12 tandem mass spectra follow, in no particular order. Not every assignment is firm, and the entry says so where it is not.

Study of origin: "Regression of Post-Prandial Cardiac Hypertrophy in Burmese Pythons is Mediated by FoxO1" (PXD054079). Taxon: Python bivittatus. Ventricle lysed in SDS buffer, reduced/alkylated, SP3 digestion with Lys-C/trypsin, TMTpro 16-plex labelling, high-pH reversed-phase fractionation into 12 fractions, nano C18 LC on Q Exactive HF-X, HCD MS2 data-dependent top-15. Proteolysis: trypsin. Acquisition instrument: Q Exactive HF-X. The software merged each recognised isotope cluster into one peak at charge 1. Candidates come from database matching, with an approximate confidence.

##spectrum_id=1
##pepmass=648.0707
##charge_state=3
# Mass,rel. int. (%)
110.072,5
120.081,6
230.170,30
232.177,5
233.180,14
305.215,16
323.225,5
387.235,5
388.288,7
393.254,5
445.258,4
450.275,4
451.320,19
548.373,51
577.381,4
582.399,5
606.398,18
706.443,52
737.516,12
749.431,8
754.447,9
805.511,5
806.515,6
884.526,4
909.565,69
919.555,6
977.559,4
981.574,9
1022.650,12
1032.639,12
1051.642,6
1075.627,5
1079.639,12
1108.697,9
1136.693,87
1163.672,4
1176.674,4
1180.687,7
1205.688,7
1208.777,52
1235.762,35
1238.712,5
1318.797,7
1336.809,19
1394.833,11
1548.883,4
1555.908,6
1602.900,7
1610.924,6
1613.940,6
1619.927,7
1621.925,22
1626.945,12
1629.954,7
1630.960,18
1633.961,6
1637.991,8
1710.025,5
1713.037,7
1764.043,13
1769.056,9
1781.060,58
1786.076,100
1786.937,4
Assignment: (tmtpro)-K(tmtpro)GDLNVTGPK(tmtpro) with an M+1 precursor
Match confidence: 99%
Matched intensity: 42% | Protein match: LOW QUALITY PROTEIN: neuroblast differentiation-associated protein AHNAK-like (LOC103063636, A0A9F5N5L0) | Precursor neutral mass: 1941.190 Da (M+1 peak)
Explained peaks: y(1) 451.320; y(2) 548.373; y(4) 706.443; y(5) 805.511; y(6) 919.555; y(7) 1032.639; b(1) 737.516; b(3) 909.565; b(4) 1022.650; b(5) 1136.693; b(6) 1235.762; b(7) 1336.809; b(7)-H2O 1318.797; a(5) 1108.697; tag ion 305.215; y(5) iso1 806.515

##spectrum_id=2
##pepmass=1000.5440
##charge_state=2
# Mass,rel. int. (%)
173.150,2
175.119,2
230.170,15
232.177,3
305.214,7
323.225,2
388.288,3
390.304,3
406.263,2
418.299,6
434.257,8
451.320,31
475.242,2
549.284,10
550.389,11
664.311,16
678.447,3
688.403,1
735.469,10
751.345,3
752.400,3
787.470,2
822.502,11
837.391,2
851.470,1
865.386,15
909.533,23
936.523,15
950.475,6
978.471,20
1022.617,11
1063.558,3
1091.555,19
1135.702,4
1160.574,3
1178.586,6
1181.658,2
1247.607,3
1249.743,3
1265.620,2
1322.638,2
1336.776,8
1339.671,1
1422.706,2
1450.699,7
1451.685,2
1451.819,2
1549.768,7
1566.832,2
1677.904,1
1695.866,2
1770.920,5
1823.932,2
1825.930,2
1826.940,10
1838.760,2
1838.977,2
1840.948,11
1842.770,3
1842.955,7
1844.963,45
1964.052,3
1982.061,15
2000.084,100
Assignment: (tmtpro)-EDDSNLLSSGQVK(tmtpro)
Match confidence: 75%
Precursor neutral mass: 1999.073 Da
Explained peaks: y(1) 451.320; y(2) 550.389; y(3) 678.447; y(4) 735.469; y(5) 822.502; y(6) 909.533; y(7) 1022.617; y(8) 1135.702; y(9) 1249.743; y(10) 1336.776; y(12) 1566.832; b(1) 434.257; b(2) 549.284; b(3) 664.311; b(4) 751.345; b(5) 865.386; b(6) 978.471; b(7) 1091.555; b(8) 1178.586; b(9) 1265.620; b(10) 1322.638; b(11) 1450.699; b(12) 1549.768; b(8)-H2O 1160.574; b(9)-H2O 1247.607; a(1) 406.263; a(5) 837.391; a(6) 950.475; a(7) 1063.558; a(11) 1422.706; prec 2000.084; tag ion 305.214

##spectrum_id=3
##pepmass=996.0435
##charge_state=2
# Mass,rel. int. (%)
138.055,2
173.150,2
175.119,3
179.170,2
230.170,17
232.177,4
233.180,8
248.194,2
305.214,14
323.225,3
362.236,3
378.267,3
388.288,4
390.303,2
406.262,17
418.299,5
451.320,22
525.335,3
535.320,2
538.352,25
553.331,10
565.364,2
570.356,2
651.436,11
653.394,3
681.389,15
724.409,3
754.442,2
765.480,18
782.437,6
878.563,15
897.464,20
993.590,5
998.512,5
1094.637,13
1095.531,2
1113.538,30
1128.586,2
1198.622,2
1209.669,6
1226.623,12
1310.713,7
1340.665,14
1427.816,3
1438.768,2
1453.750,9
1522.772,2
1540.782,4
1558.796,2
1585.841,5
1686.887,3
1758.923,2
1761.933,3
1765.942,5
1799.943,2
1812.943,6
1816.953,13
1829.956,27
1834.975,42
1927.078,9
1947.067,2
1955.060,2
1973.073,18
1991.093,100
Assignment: (tmtpro)-TFQTDTDINLSK(tmtpro)
Match confidence: 90%
Matched intensity: 67% | Protein match: Protein AHNAK2 isoform X1 (AHNAK2, A0A9F5IB33) | Precursor neutral mass: 1990.072 Da
Explained peaks: y(1) 451.320; y(2) 538.352; y(3) 651.436; y(4) 765.480; y(5) 878.563; y(6) 993.590; y(7) 1094.637; y(8) 1209.669; y(9) 1310.713; y(10) 1438.768; y(11) 1585.841; b(1) 406.262; b(2) 553.331; b(3) 681.389; b(4) 782.437; b(5) 897.464; b(6) 998.512; b(7) 1113.538; b(8) 1226.623; b(9) 1340.665; b(10) 1453.750; b(11) 1540.782; b(2)-H2O 535.320; b(7)-H2O 1095.531; b(11)-H2O 1522.772; a(1) 378.267; a(2) 525.335; a(3) 653.394; a(4) 754.442; a(8) 1198.622; prec 1991.093; tag ion 305.214

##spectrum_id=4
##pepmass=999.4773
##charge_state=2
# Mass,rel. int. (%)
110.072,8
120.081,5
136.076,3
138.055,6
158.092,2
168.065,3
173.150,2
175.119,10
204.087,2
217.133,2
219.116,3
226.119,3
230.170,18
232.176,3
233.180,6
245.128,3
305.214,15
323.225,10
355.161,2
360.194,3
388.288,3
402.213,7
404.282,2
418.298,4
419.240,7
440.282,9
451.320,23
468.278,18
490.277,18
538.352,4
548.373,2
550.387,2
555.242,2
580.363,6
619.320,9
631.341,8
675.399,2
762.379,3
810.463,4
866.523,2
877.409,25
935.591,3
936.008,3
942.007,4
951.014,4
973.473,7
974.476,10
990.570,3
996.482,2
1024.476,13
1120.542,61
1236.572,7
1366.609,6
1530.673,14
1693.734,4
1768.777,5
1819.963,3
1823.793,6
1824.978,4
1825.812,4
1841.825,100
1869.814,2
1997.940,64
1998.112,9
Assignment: (tmtpro)-YYMDFPQEEAPFR with an M+1 precursor
Match confidence: 99%
Matched intensity: 40% | Protein match: Leucine-rich repeat-containing protein 51 (TBCEL, A0A9F2NH37) | Precursor neutral mass: 1996.940 Da (M+1 peak)
Explained peaks: y(1) 175.119; y(3) 419.240; y(4) 490.277; y(5) 619.320; y(8) 973.473; y(9) 1120.542; y(11) 1366.609; b(1) 468.278; b(2) 631.341; b(3) 762.379; b(4) 877.409; b(5) 1024.476; y(1)-NH3 158.092; y(3)-NH3 402.213; a(1) 440.282; a(5) 996.482; int PQE 355.161; int PQEEA 555.242; immonium F 120.081; immonium Y 136.076; tag ion 305.214; y(8) iso1 974.476

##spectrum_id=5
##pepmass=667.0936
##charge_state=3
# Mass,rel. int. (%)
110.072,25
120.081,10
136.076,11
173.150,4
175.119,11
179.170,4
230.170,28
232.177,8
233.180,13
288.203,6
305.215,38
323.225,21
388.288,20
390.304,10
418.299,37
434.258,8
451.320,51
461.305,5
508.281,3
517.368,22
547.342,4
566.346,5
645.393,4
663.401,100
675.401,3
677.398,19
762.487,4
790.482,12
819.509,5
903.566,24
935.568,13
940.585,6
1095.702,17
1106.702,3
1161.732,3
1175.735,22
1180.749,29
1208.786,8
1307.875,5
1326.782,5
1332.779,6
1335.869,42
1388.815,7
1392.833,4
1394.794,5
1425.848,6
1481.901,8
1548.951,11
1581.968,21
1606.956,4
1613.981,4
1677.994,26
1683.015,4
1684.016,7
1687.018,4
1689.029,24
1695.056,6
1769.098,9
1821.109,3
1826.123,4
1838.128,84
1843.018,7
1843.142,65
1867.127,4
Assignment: (tmtpro)-LVC(cam)LLK(tmtpro)PDK(tmtpro) with an M+1 precursor
Match confidence: 99%
Matched intensity: 42% | Protein match: Retinol-binding protein 5 (RBP5, A0A9F2N917) | Precursor neutral mass: 1998.259 Da (M+1 peak)
Explained peaks: y(1) 451.320; y(2) 566.346; y(3) 663.401; y(4) 1095.702; y(5) 1208.786; y(7) 1481.901; b(1) 418.299; b(2) 517.368; b(3) 677.398; b(4) 790.482; b(5) 903.566; b(6) 1335.869; y(3)-H2O 645.393; a(1) 390.304; a(4) 762.487; a(6) 1307.875; int C(cam)LLK(tmtpro) 819.509; tag ion 305.215

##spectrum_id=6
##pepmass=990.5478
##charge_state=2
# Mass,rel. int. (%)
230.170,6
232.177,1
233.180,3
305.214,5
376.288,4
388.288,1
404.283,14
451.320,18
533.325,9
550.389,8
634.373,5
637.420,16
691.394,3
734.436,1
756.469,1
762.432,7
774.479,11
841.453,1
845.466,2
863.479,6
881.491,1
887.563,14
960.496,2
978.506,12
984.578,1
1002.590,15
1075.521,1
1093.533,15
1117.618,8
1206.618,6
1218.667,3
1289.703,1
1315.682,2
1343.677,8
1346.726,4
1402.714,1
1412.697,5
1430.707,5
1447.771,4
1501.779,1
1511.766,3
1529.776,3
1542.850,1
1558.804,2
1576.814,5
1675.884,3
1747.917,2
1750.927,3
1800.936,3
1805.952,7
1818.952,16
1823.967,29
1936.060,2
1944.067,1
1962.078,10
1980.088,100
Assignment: (tmtpro)-VETGATN(deam)DIHSVK(tmtpro)
Match confidence: 99%
Matched intensity: 78% | Protein match: Filamin-C (FLNC, A0A9F5IMK9) | Precursor neutral mass: 1979.081 Da
Explained peaks: y(1) 451.320; y(2) 550.389; y(3) 637.420; y(4) 774.479; y(5) 887.563; y(6) 1002.590; y(7) 1117.618; y(8) 1218.667; y(9) 1289.703; y(10) 1346.726; y(11) 1447.771; y(12) 1576.814; b(1) 404.283; b(2) 533.325; b(3) 634.373; b(4) 691.394; b(5) 762.432; b(6) 863.479; b(7) 978.506; b(8) 1093.533; b(9) 1206.618; b(10) 1343.677; b(11) 1430.707; b(12) 1529.776; y(4)-H2O 756.469; y(6)-H2O 984.578; y(12)-H2O 1558.804; b(6)-H2O 845.466; b(7)-H2O 960.496; b(8)-H2O 1075.521; b(11)-H2O 1412.697; b(12)-H2O 1511.766; a(1) 376.288; a(5) 734.436; a(10) 1315.682; a(11) 1402.714; a(12) 1501.779; prec 1980.088; tag ion 305.214

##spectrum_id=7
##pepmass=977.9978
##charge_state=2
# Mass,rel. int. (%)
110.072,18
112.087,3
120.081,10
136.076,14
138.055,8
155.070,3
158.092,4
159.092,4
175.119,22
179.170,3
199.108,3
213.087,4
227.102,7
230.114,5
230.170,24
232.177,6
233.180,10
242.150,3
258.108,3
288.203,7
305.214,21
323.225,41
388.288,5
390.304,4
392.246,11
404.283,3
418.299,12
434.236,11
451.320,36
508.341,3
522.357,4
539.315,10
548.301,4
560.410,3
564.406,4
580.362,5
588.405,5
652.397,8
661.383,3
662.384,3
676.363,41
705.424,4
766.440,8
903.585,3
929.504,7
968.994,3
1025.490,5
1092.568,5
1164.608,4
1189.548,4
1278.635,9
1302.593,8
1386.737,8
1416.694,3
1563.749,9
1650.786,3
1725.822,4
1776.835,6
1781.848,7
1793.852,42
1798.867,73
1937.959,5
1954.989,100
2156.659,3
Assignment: (tmtpro)-SFLNYYADLETSAR with an M+1 precursor
Match confidence: 99%
Matched intensity: 27% | Protein match: Amyloid-beta A4 precursor protein-binding family B member 2 isoform X1 (APBB2, A0A9F2NCM5) | Precursor neutral mass: 1953.981 Da (M+1 peak)
Explained peaks: y(1) 175.119; y(4) 434.236; y(6) 676.363; y(9) 1025.490; y(11) 1302.593; b(1) 392.246; b(2) 539.315; b(3) 652.397; b(4) 766.440; b(5) 929.504; b(6) 1092.568; b(8) 1278.635; y(1)-NH3 158.092; immonium R-NH3 112.087; immonium F 120.081; immonium Y 136.076; tag ion 305.214

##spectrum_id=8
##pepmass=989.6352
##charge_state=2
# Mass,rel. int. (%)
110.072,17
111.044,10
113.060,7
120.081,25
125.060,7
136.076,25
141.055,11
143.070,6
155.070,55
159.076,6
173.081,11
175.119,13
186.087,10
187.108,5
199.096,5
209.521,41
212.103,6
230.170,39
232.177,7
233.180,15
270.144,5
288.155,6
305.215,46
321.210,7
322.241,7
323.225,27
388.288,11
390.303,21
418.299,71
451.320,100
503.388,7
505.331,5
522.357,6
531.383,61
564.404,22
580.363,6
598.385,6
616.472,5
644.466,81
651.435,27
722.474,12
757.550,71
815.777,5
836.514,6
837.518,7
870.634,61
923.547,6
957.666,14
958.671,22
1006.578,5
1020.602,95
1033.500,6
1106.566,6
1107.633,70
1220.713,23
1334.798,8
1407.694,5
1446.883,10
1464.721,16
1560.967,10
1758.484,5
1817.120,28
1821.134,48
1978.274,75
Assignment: (tmtpro)-LLLLLSPSNASLK(tmtpro) with an M+1 precursor
Match confidence: 99%
Matched intensity: 58% | Protein match: Vezatin (VEZT, A0A9F2QB42) | Precursor neutral mass: 1977.256 Da (M+1 peak)
Explained peaks: y(1) 451.320; y(2) 564.404; y(3) 651.435; y(4) 722.474; y(5) 836.514; y(6) 923.547; y(7) 1020.602; y(8) 1107.633; y(9) 1220.713; y(11) 1446.883; b(1) 418.299; b(2) 531.383; b(3) 644.466; b(4) 757.550; b(5) 870.634; b(6) 957.666; a(1) 390.303; a(2) 503.388; a(3) 616.472; int AS 159.076; int NA 186.087; tag ion 305.215; y(5) iso1 837.518; b(6) iso1 958.671

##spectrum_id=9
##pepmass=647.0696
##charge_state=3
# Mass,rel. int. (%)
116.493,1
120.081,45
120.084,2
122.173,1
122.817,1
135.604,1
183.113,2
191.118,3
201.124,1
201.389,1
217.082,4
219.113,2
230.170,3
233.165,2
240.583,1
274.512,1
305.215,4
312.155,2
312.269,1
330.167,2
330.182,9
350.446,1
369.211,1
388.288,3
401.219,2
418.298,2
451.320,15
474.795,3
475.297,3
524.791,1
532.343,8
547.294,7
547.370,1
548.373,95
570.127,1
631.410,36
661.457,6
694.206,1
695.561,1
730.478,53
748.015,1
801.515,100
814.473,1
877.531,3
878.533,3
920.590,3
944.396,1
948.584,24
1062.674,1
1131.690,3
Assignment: (tmtpro)-LNVVAFLSELPK(tmtpro) with an M+1 precursor
Match confidence: 99%
Matched intensity: 87% | Protein match: Nuclear RNA export factor 1 (NXF1, A0A9F2R9P7) | Precursor neutral mass: 1938.187 Da (M+1 peak)
Explained peaks: y(1) 451.320; y(2) 548.373; y(3) 661.457; y(5) 877.531; b(1) 418.298; b(2) 532.343; b(3) 631.410; b(4) 730.478; b(5) 801.515; b(6) 948.584; a(6) 920.590; int LS-H2O 183.113; int AF-CO 191.118; int LS 201.124; int SE 217.082; int AF 219.113; int LSE-H2O 312.155; int LSE 330.167; immonium F 120.081; tag ion 305.215; y(5) iso1 878.533

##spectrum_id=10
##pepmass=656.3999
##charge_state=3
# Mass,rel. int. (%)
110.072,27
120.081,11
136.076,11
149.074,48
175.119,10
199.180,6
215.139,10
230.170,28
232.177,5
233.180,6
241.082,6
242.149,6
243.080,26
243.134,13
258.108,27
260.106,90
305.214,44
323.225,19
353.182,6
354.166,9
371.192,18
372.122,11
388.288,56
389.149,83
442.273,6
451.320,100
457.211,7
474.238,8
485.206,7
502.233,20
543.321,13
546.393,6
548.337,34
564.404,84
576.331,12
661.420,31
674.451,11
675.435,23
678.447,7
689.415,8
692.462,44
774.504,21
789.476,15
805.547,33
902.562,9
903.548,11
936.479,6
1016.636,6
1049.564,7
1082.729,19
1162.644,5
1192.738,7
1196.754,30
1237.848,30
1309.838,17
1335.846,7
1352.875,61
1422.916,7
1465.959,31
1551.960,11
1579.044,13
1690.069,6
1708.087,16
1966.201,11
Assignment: MQELIDK(tmtpro)LQLK(tmtpro)
Match confidence: 99%
Matched intensity: 68% | Protein match: Myosin heavy chain, cardiac muscle isoform isoform X3 (LOC103050634, A0A9F2QWV4) | Precursor neutral mass: 1966.178 Da
Explained peaks: y(1) 451.320; y(2) 564.404; y(3) 692.462; y(4) 805.547; y(5) 1237.848; y(6) 1352.875; y(7) 1465.959; y(8) 1579.044; y(9) 1708.087; b(2) 260.106; b(3) 389.149; b(4) 502.233; b(7) 1162.644; y(2)-H2O 546.393; y(3)-H2O 674.451; y(3)-NH3 675.435; y(6)-NH3 1335.846; y(9)-H2O 1690.069; b(2)-NH3 243.080; b(3)-NH3 372.122; b(4)-NH3 485.206; a(4) 474.238; int EL-CO 215.139; int LQ 242.149; int EL 243.134; int QE 258.108; int QEL-H2O 353.182; int QEL 371.192; int DK(tmtpro) 548.337; int IDK(tmtpro) 661.420; int LIDK(tmtpro) 774.504; int DK(tmtpro)LQ 789.476; tag ion 305.214

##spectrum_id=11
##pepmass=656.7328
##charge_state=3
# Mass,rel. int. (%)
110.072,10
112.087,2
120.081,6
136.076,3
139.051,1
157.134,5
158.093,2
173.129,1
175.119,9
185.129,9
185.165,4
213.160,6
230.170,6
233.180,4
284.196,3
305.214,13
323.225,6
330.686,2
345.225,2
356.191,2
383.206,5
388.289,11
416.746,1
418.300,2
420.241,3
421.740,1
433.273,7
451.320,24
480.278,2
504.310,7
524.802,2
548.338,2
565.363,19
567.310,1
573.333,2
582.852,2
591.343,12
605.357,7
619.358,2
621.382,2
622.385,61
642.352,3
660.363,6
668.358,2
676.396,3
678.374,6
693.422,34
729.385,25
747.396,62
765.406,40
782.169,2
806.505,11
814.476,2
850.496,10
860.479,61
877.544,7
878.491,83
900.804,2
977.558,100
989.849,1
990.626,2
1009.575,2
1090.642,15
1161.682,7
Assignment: (tmtpro)-QASSSIVIALAGNK(tmtpro) with an M+1 precursor
Match confidence: 99%
Matched intensity: 83% | Protein match: small monomeric GTPase (RAB5C, A0A9F2KWA6) | Precursor neutral mass: 1967.177 Da (M+1 peak)
Explained peaks: y(1) 451.320; y(2) 565.363; y(3) 622.385; y(4) 693.422; y(5) 806.505; y(6) 877.544; y(7) 990.626; b(1) 433.273; b(2) 504.310; b(3) 591.343; b(4) 678.374; b(5) 765.406; b(6) 878.491; b(7) 977.558; b(8) 1090.642; b(9) 1161.682; y(2)-NH3 548.338; y(3)-NH3 605.357; y(4)-NH3 676.396; b(3)-H2O 573.333; b(4)-H2O 660.363; b(5)-H2O 747.396; b(6)-H2O 860.479; a(6) 850.496; int IA-CO 157.134; int IA 185.129; int IV-CO 185.165; int IV 213.160; int VIA 284.196; int LAGN 356.191; tag ion 305.214

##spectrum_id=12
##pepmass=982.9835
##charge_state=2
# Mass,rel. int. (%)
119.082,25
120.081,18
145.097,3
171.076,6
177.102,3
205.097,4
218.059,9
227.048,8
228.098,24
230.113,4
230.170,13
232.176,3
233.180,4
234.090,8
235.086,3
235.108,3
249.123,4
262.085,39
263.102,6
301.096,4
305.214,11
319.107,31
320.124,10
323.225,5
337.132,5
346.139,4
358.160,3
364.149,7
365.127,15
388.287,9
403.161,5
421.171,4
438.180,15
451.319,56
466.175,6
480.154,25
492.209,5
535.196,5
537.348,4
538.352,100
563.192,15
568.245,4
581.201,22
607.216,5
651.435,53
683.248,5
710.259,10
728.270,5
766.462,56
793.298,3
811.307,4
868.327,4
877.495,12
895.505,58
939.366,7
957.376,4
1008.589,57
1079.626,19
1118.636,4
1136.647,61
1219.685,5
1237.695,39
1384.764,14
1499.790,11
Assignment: TC(cam)GFDFTGALEDISK(tmtpro)
Match confidence: 99%
Matched intensity: 85% | Protein match: Aspartate aminotransferase (GOT2, A0A9F2R7H5) | Precursor neutral mass: 1963.952 Da
Explained peaks: y(1) 451.319; y(2) 538.352; y(3) 651.435; y(4) 766.462; y(5) 895.505; y(6) 1008.589; y(7) 1079.626; y(8) 1136.647; y(9) 1237.695; y(10) 1384.764; y(11) 1499.790; b(2) 262.085; b(3) 319.107; b(4) 466.175; b(5) 581.201; b(6) 728.270; b(9) 957.376; y(5)-H2O 877.495; y(8)-H2O 1118.636; y(9)-H2O 1219.685; b(3)-H2O 301.096; b(5)-H2O 563.192; b(6)-H2O 710.259; b(7)-H2O 811.307; b(8)-H2O 868.327; b(9)-H2O 939.366; a(2) 234.090; a(4) 438.180; int GF-CO 177.102; int GF 205.097; int C(cam)G 218.059; int TGA 230.113; int FD-CO 235.108; int FT 249.123; int FD 263.102; int GFD 320.124; int DFT-H2O 346.139; int LED 358.160; int DFT 364.149; int C(cam)GF 365.127; int DFTG 421.171; int C(cam)GFD 480.154; immonium F 120.081; tag ion 305.214